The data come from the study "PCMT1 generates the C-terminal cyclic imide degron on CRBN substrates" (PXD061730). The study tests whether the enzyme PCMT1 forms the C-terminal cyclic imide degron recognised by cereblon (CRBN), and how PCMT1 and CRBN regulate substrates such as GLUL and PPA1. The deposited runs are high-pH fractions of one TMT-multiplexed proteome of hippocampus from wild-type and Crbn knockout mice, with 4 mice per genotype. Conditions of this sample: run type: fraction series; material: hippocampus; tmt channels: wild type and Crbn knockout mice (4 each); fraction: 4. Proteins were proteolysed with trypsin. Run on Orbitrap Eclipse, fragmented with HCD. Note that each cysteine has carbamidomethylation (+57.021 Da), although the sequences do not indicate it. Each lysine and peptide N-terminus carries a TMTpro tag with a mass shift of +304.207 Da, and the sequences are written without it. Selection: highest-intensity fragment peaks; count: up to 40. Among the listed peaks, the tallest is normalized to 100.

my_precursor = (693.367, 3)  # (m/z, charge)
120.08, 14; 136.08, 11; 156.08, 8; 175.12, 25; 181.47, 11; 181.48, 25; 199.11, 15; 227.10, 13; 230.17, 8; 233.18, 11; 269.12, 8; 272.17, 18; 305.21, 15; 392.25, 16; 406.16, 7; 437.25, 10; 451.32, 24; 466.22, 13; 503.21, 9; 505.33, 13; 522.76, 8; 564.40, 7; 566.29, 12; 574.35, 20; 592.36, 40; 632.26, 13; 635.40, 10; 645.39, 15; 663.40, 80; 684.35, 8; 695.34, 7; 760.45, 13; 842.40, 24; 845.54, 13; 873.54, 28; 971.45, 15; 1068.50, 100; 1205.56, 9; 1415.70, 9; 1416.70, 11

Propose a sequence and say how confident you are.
{"SLSAPLHPEFEEVYR": "99%"}

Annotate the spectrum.
y1 (175.12) | y3 (437.25) | y4 (566.29) | y5 (695.34) | y6 (842.40) | y7 (971.45) | y8 (1068.50) | y9 (1205.56) | y11 (1415.70) | b1 (392.25) | b2 (505.33) | b3 (592.36) | b4 (663.40) | b5 (760.45) | b6 (873.54) | b3-H2O (574.35) | b4-H2O (645.39) | a4 (635.40) | a6 (845.54) | int(PE-CO) (199.11) | int(PE) (227.10) | int(EFE) (406.16) | int(PEFE) (503.21) | int(PEFEE) (632.26) | F immonium (120.08) | Y immonium (136.08) | whole tag (305.21) | y11 isotope (1416.70)

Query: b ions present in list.
b1, b2, b3, b4, b5 and b6.

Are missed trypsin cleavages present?
No missed sites.